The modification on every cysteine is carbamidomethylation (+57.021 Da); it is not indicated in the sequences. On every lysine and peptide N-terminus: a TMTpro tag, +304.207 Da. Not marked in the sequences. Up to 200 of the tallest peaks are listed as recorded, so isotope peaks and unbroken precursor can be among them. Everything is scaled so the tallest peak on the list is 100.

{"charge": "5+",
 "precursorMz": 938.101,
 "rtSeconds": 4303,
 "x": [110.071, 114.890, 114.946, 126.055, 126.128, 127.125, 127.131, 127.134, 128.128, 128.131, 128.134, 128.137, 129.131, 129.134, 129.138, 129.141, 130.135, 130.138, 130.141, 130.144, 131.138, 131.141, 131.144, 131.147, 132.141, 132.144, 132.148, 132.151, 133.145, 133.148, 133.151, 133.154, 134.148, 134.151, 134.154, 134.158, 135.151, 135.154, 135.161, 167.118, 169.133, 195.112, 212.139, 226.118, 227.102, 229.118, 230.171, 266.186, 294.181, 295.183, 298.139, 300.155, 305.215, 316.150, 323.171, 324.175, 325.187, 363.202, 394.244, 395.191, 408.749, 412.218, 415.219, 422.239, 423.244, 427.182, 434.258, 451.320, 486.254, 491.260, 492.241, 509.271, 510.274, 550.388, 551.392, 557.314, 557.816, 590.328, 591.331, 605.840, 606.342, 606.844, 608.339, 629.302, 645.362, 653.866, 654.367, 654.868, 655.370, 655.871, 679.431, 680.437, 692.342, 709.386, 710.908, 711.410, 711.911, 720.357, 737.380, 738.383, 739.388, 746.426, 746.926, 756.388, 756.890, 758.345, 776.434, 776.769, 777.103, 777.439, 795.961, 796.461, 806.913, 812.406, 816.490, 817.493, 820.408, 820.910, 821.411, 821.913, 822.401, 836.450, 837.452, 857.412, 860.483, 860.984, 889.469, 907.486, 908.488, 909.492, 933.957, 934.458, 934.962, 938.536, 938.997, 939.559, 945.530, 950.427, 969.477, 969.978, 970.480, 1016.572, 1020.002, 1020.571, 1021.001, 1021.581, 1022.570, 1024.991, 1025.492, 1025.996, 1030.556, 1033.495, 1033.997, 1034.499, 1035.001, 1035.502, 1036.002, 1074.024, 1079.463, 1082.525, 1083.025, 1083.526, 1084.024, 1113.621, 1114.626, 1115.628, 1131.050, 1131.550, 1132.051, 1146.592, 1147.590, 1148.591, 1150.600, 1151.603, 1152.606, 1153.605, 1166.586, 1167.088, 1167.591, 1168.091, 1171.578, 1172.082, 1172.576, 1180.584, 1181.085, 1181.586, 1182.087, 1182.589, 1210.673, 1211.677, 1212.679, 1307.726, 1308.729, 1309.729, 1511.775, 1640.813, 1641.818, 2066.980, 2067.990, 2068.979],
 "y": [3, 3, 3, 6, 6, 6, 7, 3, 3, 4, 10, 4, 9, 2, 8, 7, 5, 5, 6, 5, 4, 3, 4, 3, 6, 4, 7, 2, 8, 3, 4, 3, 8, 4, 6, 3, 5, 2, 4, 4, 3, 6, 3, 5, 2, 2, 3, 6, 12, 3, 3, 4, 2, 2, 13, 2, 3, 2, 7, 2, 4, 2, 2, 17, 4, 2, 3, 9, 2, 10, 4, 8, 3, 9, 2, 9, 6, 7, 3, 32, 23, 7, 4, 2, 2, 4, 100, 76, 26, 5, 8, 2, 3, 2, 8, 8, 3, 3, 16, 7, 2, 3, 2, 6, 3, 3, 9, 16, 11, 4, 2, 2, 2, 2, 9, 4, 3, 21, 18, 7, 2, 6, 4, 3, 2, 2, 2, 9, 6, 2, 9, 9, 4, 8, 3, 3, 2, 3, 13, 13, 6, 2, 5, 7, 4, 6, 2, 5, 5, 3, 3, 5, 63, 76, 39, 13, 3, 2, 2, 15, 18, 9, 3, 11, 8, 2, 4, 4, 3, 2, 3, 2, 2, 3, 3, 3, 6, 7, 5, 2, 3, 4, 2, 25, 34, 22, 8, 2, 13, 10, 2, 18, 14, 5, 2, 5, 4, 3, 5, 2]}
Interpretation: EEEEEEKEPEAEPPVPPQVSVEVALPPPAEHEVK 99%
PTMs: only the fixed ones
Intensity explained: 85%
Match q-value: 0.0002
Residues whose order the peaks leave open: P9-E10, P16-V21
Matched peaks:
  451.320 y1 +K
  550.388 y2 +V
  679.431 y3 +E
  816.490 y4 +H
  408.749 y4 2+
  945.530 y5 +E
  1016.572 y6 +A
  1113.621 y7 +P
  557.314 y7 2+
  1210.673 y8 +P
  605.840 y8 2+
  1307.726 y9 +P
  654.367 y9 2+
  710.908 y10 2+ +L
  746.426 y11 2+ +A
  795.961 y12 2+ +V
  860.483 y13 2+ +E
  776.434 y19 3+
  434.258 b1 +E
  692.342 b3 +EE
  950.427 b5 +EE
  1079.463 b6 +E
  1511.775 b7 +K
  756.388 b7 2+
  1640.813 b8 +E
  820.910 b8 2+
  933.957 b10 2+ +PE
  969.477 b11 2+ +A
  2066.980 b12 +E
  1033.997 b12 2+
  1082.525 b13 2+ +P
  1131.050 b14 2+ +P
  1180.584 b15 2+ +V
  645.362 y9-H2O 2+
  1024.991 b12-H2O 2+
  1171.578 b15-H2O 2+
  1172.082 b15-NH3 2+
  167.118 internal PP-CO
  195.112 internal PP
  226.118 internal PQ
  227.102 internal EP
  229.118 internal VE
  294.181 internal PPV
  298.139 internal PEA
  300.155 internal EVA
  316.150 internal SVE
  323.171 internal PPQ
  325.187 internal PQV
  363.202 internal PPPA
  395.191 internal AEPP
  412.218 internal PQVS
  415.219 internal VSVE
  422.239 internal VPPQ
  427.182 internal EPEA
  509.271 internal PPQVS
  608.339 internal PPQVSV
  629.302 internal PPPAEH
  110.071 imm(H)
  305.215 whole tag
  126.128 tag reporter
  127.125 tag reporter
  127.131 tag reporter
  127.134 tag reporter
  128.128 tag reporter
  128.131 tag reporter
  128.134 tag reporter
  128.137 tag reporter
  129.131 tag reporter
  129.134 tag reporter
  129.138 tag reporter
  129.141 tag reporter
  130.135 tag reporter
  130.138 tag reporter
  130.141 tag reporter
  130.144 tag reporter
  131.138 tag reporter
  131.141 tag reporter
  131.144 tag reporter
  131.147 tag reporter
  132.141 tag reporter
  132.144 tag reporter
  132.148 tag reporter
  132.151 tag reporter
  133.145 tag reporter
  133.148 tag reporter
  133.151 tag reporter
  133.154 tag reporter
  134.148 tag reporter
  134.151 tag reporter
  134.154 tag reporter
  134.158 tag reporter
  135.151 tag reporter
  135.154 tag reporter
  135.161 tag reporter
  295.183 internal PPV 13C
  324.175 internal PPQ 13C
  423.244 internal VPPQ 13C
  510.274 internal PPQVS 13C
  551.392 y2 13C
  557.816 y7 2+ 13C
  606.342 y8 2+ 13C
  606.844 y8 2+ 13C2
  654.868 y9 2+ 13C
  655.370 y9 2+ 13C2
  655.871 y9 2+ 13C3
  680.437 y3 13C
  711.410 y10 2+ 13C
  711.911 y10 2+ 13C2
  746.926 y11 2+ 13C
  756.890 b7 2+ 13C
  776.769 y19 3+ 13C
  777.103 y19 3+ 13C2
  777.439 y19 3+ 13C3
  796.461 y12 2+ 13C
  817.493 y4 13C
  821.411 b8 2+ 13C
  821.913 b8 2+ 13C2
  860.984 y13 2+ 13C
  934.458 b10 2+ 13C
  934.962 b10 2+ 13C2
  969.978 b11 2+ 13C
  970.480 b11 2+ 13C2
  1025.492 b12-H2O 2+ 13C
  1025.996 b12-H2O 2+ 13C2
  1034.499 b12 2+ 13C
  1035.001 b12 2+ 13C2
  1035.502 b12 2+ 13C3
  1083.025 b13 2+ 13C
  1083.526 b13 2+ 13C2
  1084.024 b13 2+ 13C3
  1114.626 y7 13C
  1115.628 y7 13C2
  1131.550 b14 2+ 13C
  1132.051 b14 2+ 13C2
  1172.576 b15-NH3 2+ 13C
  1181.085 b15 2+ 13C
  1181.586 b15 2+ 13C2
  1182.087 b15 2+ 13C3
  1211.677 y8 13C
  1212.679 y8 13C2
  1308.729 y9 13C
  1309.729 y9 13C2
  1641.818 b8 13C
  2067.990 b12 13C
  2068.979 b12 13C2

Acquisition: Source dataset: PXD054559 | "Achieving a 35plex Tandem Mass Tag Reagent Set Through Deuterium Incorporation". The sample was obtained from Homo sapiens. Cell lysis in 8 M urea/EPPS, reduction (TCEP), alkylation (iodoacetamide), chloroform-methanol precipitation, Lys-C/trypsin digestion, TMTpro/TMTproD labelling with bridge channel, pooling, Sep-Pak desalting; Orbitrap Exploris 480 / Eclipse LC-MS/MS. Conditions of this sample: material: cells. Enzyme: trypsin. Spectra were acquired by HCD fragmentation.